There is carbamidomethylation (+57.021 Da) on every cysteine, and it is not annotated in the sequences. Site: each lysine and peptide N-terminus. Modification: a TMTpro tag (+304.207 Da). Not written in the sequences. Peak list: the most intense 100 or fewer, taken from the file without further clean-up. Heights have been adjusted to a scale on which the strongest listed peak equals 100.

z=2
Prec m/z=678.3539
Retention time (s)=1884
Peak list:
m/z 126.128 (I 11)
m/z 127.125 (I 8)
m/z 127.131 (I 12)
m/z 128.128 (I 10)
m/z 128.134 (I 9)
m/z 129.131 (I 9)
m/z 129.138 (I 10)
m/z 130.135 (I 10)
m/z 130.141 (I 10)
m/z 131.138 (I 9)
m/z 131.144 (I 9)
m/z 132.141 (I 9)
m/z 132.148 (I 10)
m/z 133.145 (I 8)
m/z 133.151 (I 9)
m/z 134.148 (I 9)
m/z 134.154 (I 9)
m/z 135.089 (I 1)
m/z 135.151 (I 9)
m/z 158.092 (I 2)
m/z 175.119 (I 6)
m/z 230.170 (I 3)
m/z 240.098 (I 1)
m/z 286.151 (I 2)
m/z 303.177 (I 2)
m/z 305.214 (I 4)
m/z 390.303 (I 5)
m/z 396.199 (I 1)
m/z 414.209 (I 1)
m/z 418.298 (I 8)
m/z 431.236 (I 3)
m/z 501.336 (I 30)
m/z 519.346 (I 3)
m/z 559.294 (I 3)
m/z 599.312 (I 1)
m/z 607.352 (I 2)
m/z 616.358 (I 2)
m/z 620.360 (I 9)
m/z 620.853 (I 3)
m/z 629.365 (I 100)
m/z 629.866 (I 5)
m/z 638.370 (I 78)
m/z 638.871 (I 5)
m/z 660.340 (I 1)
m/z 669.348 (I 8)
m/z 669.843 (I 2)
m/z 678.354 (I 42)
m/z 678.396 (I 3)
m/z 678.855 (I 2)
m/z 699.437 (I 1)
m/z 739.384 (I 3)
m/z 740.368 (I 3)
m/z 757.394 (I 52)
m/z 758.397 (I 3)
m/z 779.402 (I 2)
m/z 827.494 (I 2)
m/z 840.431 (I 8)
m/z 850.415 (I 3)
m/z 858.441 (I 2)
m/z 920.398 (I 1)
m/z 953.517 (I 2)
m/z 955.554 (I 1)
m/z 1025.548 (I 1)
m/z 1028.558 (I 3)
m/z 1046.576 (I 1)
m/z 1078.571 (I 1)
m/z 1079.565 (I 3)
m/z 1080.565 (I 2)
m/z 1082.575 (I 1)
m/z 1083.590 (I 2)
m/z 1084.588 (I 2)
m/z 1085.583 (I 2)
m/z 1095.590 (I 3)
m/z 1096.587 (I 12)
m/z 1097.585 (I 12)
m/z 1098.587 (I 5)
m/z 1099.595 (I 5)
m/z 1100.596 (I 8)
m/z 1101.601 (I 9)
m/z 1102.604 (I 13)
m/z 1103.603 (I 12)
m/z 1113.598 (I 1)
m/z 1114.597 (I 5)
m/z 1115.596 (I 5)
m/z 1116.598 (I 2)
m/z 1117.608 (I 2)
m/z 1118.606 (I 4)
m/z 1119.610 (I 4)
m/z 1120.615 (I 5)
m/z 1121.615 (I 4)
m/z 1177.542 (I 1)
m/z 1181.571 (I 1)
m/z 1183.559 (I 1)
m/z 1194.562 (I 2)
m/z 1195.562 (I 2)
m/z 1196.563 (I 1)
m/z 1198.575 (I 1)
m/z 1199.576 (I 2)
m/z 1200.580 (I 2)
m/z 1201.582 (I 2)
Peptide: IT[Phospho]PTQQQR (99%)
Modified residues: phosphorylation on T2
Chemical formula: C48[13C]7H96N15[15N]2O20P
Monoisotopic mass: 1354.6931 Da
Precursor mass error: +0.1 ppm
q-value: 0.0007
Neutral mass: 1354.693 Da
Order not fixed by the main ion series: none
Peak assignments:
reporter	126.128
reporter	127.125
reporter	127.131
reporter	128.128
reporter	128.134
reporter	129.131
reporter	129.138
reporter	130.135
reporter	130.141
reporter	131.138
reporter	131.144
reporter	132.141
reporter	132.148
reporter	133.145
reporter	133.151
reporter	134.148
reporter	134.154
reporter	135.151
y(1)-NH3	158.092
y(1)	175.119
y(2)-NH3	286.151
y(2)	303.177
cleaved tag	305.214
a(1)	390.303
y(3)-NH3	414.209
b(1)	418.298
y(3)	431.236
b(2)-H3PO4	501.336
y(4)	559.294
b(2)	599.312
precursor-H3PO4^2	629.365
precursor-H3PO4^2 isotope	629.866
y(5)	660.340
precursor-H2O^2	669.348
precursor^2	678.354
precursor^2 isotope	678.855
b(4)-H3PO4	699.437
y(6)-H2O	739.384
y(6)-NH3	740.368
y(6)	757.394
y(6) isotope	758.397
b(4)-H2O	779.402
b(5)-H3PO4	827.494
y(7)-H3PO4	840.431
y(7)-H2O	920.398
b(6)-H3PO4	955.554

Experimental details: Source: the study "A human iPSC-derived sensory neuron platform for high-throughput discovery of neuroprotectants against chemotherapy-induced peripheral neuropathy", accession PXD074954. Sample from Homo sapiens. The sample: run type: fraction series; extract: Fe-NTA phosphopeptide enrichment; fraction: 11. The proteins had been digested by trypsin. Acquisition details: instrument Orbitrap Ascend, fragmentation HCD.